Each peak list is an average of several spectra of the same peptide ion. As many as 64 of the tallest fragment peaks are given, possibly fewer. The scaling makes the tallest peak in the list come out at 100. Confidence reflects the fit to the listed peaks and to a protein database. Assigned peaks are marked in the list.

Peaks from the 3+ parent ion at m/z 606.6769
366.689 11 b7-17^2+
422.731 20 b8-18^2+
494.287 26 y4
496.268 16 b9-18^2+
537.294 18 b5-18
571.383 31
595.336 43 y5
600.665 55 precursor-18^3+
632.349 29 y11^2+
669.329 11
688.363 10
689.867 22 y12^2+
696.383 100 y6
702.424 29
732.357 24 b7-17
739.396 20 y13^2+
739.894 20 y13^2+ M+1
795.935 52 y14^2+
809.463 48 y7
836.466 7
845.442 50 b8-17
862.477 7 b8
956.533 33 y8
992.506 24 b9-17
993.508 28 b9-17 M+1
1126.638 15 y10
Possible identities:
1. QVLVDHGLFLTTSFLK	99%
Backbone bonds with an ion: 10 of 15

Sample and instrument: Species sampled: Zea mays. Acquired with CID fragmentation.